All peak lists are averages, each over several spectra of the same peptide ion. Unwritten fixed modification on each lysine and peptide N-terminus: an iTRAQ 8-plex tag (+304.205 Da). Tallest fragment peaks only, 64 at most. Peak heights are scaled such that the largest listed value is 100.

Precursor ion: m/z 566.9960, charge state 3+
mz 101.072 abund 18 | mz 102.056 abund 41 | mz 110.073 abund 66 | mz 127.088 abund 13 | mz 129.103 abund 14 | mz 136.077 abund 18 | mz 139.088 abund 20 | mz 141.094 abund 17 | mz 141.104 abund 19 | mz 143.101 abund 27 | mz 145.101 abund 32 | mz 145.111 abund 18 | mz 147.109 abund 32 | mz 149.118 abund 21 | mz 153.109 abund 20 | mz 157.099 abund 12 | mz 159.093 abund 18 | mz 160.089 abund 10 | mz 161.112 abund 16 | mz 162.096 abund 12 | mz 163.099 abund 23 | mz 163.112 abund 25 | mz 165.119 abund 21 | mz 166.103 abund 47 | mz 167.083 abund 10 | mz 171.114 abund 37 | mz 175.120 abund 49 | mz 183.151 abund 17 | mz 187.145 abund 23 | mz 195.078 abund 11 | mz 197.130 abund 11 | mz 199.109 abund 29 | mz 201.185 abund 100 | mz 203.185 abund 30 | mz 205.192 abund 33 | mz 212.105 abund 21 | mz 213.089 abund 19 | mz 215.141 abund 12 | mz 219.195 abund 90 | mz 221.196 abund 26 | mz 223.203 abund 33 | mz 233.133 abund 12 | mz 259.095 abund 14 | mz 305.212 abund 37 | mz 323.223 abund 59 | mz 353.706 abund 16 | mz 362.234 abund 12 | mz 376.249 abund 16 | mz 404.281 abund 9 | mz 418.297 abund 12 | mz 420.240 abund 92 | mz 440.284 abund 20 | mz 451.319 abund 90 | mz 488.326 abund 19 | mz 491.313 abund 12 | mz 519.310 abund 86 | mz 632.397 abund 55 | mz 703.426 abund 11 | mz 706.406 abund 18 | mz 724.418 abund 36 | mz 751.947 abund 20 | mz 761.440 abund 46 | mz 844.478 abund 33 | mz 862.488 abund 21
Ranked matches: {"DVLETLGTDK": "99%"}
Share of listed intensity explained: 31%
Backbone bonds with an ion: 7 of 9
Protein: UPF0301 protein YqgE (yqgE, P0A8W5)
Protein's organism: Escherichia coli
Order not shown by the fragments: G7-D9
Identified fragments: 420.240 b1, 451.319 y1, 519.310 b2, 632.397 b3, 761.440 b4, 102.056 immonium E, 305.212 tag ion, 724.418 y4, 844.478 b5-H2O, 862.488 b5, 706.406 y4-H2O, 353.706 y4-H2O^2, 491.313 a2

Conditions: Species of origin: Escherichia coli. The spectra were recorded with HCD fragmentation.